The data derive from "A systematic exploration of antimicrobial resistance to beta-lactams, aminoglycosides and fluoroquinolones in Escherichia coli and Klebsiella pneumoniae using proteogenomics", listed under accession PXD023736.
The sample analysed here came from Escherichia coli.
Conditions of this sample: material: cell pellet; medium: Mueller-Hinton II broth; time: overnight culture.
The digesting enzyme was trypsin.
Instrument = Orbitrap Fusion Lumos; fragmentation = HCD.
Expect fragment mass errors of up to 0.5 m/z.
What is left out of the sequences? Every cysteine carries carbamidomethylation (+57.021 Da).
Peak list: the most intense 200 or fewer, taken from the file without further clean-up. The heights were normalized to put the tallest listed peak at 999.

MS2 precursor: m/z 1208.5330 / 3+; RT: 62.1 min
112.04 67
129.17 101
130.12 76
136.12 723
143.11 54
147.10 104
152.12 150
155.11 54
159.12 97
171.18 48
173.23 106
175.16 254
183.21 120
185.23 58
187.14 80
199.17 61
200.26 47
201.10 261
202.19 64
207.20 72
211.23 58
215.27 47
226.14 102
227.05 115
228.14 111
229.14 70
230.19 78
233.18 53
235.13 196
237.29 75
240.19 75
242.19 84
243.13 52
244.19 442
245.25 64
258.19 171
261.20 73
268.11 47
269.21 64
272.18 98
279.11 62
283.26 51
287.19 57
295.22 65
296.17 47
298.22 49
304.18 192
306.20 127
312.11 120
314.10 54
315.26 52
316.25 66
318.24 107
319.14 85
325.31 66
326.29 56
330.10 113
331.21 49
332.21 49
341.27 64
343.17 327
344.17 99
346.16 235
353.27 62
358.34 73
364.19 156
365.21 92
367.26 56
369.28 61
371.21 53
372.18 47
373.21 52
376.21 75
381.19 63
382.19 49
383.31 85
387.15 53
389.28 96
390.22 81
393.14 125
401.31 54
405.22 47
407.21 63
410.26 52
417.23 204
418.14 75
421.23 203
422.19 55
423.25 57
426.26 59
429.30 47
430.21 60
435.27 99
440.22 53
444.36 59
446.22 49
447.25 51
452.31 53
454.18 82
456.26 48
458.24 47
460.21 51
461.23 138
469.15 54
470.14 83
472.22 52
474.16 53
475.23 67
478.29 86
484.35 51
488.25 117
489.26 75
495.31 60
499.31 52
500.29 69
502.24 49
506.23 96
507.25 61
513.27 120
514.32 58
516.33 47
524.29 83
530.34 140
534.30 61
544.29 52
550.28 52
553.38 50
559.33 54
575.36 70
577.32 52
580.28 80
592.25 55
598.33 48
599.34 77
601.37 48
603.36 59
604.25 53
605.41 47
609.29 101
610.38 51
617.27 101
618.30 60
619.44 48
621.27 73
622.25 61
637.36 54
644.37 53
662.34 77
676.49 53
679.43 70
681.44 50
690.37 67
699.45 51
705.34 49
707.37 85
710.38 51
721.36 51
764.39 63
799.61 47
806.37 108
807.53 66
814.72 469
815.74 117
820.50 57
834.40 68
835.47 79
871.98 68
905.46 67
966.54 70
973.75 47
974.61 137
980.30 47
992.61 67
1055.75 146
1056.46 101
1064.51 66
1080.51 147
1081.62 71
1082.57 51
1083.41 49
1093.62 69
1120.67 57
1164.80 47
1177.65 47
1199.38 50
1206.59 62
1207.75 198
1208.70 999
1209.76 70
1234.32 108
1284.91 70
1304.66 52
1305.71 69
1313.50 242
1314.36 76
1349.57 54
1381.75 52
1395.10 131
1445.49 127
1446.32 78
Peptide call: EAYAADITYGTNNEYGFDYLRDN(deam)MAFSPEER
Reliability: uncertain, 55%
Other contenders: EAYAADITYGTNNEYGFDYLRDNMAFSPEER picked at isotope +1 - outside chance, 10%; EAYAADITYGTNN(deam)EYGFDYLRDNMAFSPEER - outside chance, 10%; EAYAADITYGTN(deam)NEYGFDYLRDNMAFSPEER - outside chance, 10%
Species: Escherichia coli; Precursor neutral mass: 3622.577 Da
Interpreted peaks for the first candidate: 175.16 y1, 304.18 y2, 530.34 y4, 617.27 y5, 764.39 y6, 966.54 y8, 814.72 y13^2, 974.61 y16^2, 1120.67 y18^2, 1177.65 y19^2, 1313.50 y22^2, 201.10 b2, 364.19 b3, 435.27 b4, 506.23 b5, 621.27 b6, 287.19 y2-17, 513.27 y4-17, 346.16 b3-18, 417.23 b4-18, 488.25 b5-18, 478.29 a5, 1395.10 y23^2 or b24^2, 136.12 Y immonium, 418.14 b4-18 iso1